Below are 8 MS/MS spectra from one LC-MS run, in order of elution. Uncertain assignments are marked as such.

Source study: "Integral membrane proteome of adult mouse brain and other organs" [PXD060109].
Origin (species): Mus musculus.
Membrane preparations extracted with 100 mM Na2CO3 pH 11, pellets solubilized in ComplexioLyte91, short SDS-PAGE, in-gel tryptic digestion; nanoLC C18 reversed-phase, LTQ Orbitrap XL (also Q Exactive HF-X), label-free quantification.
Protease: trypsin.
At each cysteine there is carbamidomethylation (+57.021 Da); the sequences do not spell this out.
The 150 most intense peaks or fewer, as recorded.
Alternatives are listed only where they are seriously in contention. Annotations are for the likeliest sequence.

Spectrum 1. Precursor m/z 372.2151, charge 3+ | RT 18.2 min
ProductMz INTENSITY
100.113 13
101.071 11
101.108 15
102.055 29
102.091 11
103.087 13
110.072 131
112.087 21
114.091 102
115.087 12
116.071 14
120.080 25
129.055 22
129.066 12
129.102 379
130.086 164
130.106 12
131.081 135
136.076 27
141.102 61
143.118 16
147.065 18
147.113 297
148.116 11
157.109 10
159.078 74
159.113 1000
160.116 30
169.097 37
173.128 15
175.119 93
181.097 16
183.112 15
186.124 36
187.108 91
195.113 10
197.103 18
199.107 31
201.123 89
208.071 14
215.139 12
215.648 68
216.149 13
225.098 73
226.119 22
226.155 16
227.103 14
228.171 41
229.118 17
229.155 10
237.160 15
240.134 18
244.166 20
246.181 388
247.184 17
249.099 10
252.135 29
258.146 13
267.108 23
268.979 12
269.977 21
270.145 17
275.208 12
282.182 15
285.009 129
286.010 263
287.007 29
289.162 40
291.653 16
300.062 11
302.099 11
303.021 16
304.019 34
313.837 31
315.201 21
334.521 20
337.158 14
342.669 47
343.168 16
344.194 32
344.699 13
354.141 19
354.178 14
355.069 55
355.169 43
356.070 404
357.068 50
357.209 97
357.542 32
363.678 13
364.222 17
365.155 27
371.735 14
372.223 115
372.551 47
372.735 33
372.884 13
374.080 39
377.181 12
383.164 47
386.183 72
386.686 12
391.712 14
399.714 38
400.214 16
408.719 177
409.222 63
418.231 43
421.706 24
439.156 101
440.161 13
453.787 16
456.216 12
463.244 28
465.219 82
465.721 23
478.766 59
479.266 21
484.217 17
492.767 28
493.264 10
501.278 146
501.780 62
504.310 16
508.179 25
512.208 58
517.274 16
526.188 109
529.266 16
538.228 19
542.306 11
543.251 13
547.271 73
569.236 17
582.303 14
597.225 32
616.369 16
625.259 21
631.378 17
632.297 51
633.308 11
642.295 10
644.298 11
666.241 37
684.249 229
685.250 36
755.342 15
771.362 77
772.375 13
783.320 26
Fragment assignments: nothing assigned
Likeliest peptide: no peptide assigned

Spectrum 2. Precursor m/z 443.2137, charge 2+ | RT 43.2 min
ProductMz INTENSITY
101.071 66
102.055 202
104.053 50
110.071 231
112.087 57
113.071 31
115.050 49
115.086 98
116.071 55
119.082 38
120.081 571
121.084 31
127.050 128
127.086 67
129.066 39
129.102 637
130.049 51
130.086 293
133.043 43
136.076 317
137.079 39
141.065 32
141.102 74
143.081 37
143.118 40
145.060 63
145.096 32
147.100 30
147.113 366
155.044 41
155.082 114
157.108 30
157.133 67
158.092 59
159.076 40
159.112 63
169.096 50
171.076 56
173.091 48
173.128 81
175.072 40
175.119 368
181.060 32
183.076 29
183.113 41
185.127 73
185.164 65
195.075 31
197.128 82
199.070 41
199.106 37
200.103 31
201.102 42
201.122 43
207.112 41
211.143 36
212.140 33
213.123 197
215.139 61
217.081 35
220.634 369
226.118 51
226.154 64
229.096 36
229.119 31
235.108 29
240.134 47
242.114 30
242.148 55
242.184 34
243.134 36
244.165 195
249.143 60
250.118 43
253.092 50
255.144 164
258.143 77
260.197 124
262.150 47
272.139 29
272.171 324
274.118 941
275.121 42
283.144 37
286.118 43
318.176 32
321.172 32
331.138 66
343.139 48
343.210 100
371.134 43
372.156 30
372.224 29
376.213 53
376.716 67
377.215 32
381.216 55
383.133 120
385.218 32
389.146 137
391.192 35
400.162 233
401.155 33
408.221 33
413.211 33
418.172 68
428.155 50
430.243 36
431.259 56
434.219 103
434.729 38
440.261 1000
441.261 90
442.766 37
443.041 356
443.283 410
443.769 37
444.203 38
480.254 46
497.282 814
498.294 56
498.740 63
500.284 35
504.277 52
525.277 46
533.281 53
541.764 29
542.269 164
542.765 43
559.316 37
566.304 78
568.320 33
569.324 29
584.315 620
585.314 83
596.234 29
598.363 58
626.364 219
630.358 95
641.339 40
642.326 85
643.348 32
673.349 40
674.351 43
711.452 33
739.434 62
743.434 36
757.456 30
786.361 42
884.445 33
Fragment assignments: nothing assigned
Likeliest peptide: none found

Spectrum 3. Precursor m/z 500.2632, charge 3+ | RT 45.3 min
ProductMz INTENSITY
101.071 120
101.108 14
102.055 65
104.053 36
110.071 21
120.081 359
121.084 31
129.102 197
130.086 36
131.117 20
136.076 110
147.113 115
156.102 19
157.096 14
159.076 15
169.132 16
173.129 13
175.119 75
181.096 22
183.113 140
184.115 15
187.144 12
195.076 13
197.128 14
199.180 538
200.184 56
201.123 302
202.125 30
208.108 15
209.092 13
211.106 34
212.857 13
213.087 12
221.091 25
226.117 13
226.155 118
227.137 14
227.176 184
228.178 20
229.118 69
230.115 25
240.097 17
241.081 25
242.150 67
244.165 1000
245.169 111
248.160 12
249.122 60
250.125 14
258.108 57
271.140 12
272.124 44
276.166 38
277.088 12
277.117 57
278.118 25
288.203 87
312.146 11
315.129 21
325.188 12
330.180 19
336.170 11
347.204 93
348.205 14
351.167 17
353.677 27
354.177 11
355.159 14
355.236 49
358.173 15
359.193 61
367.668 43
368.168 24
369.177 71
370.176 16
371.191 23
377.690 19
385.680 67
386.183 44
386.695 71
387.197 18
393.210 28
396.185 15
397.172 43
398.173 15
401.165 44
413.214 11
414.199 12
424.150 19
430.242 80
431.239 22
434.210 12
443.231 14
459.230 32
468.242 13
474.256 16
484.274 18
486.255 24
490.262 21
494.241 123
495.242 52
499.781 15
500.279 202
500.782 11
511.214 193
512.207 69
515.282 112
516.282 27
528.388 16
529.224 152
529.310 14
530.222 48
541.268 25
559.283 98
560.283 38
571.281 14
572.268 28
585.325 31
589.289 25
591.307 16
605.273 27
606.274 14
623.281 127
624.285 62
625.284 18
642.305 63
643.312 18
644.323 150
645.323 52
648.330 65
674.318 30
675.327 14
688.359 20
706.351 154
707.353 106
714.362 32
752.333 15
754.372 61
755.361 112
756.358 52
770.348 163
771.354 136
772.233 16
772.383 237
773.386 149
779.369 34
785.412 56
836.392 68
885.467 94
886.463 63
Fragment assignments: 147.113 y1 +K, 589.289 y5, 688.359 y6 +V, 785.412 y7 +P, 393.210 y7^2+, 486.255 b4, 585.325 b5 +V, 714.362 b6 +E, 129.102 y1-18, 130.086 y1-17, 443.231 y4-18, 571.281 y5-18, 572.268 y5-17, 336.170 y6-17^2+, 226.117 b2-18, 468.242 b4-18, 101.108 a1, 101.071 imm. Q, 102.055 imm. E
Likeliest peptide: KDIEVEPVQQGEK
Reliability: 0.75
Next best: none
Probably mixed in: ILQEGVDPK, charge 2, m/z 499.78; its peaks: 227.176 b2, 244.165 y2, 355.236 b3, 359.193 y3, 484.274 b4, 515.282 y5, 644.323 y6, 772.383 y7, 885.467 y8

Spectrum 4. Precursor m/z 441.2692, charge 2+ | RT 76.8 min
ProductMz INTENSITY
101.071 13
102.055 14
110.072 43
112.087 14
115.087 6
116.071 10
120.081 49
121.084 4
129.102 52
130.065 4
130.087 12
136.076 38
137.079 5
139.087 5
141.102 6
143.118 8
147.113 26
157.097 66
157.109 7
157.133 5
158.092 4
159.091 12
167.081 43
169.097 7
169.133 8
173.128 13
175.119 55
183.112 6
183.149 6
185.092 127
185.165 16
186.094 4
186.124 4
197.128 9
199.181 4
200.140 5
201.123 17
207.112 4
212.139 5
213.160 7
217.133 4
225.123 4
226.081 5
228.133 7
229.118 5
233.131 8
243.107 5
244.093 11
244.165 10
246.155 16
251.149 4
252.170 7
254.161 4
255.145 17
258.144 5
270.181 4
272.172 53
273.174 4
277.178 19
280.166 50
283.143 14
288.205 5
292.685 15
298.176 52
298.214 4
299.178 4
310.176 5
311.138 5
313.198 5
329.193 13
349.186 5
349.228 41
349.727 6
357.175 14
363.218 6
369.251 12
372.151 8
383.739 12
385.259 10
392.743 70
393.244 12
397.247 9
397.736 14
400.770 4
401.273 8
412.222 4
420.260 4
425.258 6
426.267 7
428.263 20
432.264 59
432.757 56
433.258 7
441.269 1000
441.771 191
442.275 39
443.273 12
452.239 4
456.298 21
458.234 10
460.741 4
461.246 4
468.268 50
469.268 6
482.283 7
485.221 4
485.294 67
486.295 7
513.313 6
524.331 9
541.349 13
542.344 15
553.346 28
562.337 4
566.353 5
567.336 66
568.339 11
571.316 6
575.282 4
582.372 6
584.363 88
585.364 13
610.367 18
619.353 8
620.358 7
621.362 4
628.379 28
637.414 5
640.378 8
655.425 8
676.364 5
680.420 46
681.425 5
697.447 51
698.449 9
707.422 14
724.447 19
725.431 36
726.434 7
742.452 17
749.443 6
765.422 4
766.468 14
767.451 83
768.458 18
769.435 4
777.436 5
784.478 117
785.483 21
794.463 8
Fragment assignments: 175.119 y1 +R, 288.205 y2 +L, 456.298 y4 +PA, 553.346 y5 +P, 277.178 y5^2+, 725.431 y7 +TA, 363.218 y7^2+, 329.193 b3 +RTA, 707.422 b7, 157.109 y1-18, 158.092 y1-17, 432.264 p-18^2+, 432.757 p-17^2+, 441.269 p^2+, 112.087 imm. R-17, 433.258 p-17^2+ 13C, 441.771 p^2+ 13C, 442.275 p^2+ 13C2, 726.434 y7 13C
Likeliest peptide: RTAPPALR
Reliability: 0.35
Next best: none

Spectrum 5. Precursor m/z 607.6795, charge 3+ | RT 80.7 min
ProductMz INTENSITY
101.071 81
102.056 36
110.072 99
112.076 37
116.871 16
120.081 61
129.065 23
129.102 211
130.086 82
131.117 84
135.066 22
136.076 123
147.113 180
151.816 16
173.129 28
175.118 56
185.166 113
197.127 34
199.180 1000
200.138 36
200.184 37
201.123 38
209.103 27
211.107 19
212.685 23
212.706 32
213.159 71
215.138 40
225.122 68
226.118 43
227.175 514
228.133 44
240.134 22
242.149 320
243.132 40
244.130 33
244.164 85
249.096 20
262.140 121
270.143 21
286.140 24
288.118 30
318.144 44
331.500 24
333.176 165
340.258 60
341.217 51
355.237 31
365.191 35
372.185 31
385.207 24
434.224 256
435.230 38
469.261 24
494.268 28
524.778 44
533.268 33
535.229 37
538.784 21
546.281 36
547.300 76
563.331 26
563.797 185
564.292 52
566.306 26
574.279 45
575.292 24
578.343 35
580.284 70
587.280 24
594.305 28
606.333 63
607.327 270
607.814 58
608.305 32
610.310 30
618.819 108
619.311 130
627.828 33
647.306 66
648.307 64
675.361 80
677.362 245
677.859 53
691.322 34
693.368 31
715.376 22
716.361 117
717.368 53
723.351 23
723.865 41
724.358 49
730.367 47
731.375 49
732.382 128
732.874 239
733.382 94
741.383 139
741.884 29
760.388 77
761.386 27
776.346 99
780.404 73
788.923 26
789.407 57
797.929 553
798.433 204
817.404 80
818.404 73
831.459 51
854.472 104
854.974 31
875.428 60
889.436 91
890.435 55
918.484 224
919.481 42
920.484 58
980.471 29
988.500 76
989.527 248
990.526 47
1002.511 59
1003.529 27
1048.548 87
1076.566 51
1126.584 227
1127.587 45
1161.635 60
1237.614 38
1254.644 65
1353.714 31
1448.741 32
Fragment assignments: 147.113 y1 +K, 262.140 y2 +D, 1353.714 y12, 677.362 y12^2+, 741.383 y13^2+ +Q, 797.929 y14^2+ +I, 854.472 y15^2+ +I, 227.175 b2 +LI, 340.258 b3 +I, 129.102 y1-18, 130.086 y1-17, 244.130 y2-18, 732.382 y13-18^2+, 732.874 y13-17^2+, 788.923 y14-18^2+, 789.407 y14-17^2+, 199.180 a2, 242.149 AGI internal, 355.237 IIQ internal, 101.071 imm. Q, 102.056 imm. E, 120.081 imm. F, 200.184 a2 13C, 677.859 y12^2+ 13C, 733.382 y13-17^2+ 13C, 741.884 y13^2+ 13C, 798.433 y14^2+ 13C, 854.974 y15^2+ 13C
Likeliest peptide: LIIQAGIKEVIFM[Oxidation]SDK
Reliability: 0.65
Next best: none

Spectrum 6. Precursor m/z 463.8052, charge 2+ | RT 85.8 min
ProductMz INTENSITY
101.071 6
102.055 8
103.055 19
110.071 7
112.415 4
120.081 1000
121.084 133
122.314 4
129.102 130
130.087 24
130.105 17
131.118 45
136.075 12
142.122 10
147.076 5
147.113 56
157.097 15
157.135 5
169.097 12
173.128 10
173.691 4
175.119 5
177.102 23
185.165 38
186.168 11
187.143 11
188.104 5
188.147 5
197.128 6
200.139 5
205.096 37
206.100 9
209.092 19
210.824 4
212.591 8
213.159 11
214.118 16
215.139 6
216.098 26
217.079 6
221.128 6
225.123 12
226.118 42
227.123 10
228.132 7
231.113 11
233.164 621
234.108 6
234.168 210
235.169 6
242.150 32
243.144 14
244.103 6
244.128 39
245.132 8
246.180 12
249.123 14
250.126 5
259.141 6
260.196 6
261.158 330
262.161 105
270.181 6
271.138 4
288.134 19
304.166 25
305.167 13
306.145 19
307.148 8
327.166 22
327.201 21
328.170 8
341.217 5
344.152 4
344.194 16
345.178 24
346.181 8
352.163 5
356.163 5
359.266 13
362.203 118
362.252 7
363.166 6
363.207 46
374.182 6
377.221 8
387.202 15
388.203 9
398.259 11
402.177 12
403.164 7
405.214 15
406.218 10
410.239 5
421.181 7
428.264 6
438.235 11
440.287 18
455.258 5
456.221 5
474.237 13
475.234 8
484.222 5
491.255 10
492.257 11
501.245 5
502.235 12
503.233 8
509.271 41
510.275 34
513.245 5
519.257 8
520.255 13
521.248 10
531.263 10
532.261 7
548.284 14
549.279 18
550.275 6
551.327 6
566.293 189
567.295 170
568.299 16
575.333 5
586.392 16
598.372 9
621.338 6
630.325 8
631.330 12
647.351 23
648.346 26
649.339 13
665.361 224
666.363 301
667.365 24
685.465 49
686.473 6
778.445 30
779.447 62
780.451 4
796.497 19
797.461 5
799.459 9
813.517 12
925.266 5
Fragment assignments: 147.113 y1 +K, 246.180 y2 +V, 359.266 y3 +L, 586.392 y5 +NI, 685.465 y6 +V, 813.517 y7 +Q, 242.150 b2 +LQ, 341.217 b3 +V, 455.258 b4 +N, 129.102 y1-18, 130.087 y1-17, 796.497 y7-17, 225.123 b2-17, 438.235 b4-17, 101.071 imm. Q, 130.105 y1-18 13C, 686.473 y6 13C
Likeliest peptide: LQVNILVK
Reliability: 0.85
Next best: none

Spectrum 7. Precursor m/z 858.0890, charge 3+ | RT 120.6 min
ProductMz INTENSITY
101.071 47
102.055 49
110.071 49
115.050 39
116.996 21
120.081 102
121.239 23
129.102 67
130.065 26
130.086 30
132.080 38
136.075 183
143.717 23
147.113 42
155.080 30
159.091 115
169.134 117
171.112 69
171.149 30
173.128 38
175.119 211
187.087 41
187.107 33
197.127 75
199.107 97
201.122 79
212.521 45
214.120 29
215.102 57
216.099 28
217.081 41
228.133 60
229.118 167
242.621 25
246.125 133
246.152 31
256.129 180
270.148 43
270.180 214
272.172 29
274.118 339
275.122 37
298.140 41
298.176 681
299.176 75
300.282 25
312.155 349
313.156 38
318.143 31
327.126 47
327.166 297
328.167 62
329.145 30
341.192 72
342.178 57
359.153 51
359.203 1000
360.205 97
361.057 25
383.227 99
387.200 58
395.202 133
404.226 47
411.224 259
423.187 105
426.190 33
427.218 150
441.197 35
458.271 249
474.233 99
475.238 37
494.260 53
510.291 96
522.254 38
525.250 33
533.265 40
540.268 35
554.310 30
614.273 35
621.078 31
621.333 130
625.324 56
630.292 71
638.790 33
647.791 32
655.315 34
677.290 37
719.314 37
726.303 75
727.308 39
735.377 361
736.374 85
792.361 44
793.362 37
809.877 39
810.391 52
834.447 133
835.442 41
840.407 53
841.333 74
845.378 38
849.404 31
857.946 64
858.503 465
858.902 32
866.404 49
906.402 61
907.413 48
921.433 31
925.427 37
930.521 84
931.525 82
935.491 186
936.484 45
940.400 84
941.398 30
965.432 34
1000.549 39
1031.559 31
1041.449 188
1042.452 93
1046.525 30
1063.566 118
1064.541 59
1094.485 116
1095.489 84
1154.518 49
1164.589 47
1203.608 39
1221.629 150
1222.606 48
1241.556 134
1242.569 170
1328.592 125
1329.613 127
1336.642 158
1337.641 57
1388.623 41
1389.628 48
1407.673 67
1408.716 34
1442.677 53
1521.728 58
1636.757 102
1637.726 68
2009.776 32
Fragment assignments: nothing assigned
Likeliest peptide: no peptide assigned

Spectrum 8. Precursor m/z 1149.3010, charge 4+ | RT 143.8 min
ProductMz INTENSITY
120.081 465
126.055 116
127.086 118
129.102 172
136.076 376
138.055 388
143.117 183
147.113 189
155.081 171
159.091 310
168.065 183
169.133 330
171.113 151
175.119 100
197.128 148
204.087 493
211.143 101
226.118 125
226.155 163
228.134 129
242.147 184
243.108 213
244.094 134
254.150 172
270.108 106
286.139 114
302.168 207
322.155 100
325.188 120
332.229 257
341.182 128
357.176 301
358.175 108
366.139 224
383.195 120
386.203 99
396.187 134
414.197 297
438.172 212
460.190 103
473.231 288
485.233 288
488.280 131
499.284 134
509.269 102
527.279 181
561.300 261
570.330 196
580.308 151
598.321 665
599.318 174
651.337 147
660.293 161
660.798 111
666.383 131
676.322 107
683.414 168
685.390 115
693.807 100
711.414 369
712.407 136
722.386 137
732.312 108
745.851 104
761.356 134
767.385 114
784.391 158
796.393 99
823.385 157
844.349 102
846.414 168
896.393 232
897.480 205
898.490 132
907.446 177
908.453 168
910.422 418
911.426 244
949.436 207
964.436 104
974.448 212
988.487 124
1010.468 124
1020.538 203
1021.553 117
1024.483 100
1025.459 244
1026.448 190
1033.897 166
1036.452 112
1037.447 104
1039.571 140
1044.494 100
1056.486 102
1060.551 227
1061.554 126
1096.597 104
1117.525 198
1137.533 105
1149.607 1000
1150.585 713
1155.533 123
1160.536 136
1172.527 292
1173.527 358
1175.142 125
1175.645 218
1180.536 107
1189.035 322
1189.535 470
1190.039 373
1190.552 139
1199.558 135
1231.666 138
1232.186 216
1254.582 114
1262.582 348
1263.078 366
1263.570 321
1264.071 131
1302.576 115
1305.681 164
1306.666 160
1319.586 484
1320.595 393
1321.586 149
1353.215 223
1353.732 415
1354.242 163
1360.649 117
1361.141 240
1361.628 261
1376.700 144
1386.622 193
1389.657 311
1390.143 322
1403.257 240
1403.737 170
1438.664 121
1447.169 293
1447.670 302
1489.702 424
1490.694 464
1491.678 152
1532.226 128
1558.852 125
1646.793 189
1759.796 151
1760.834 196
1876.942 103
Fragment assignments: nothing assigned
Likeliest peptide: unassigned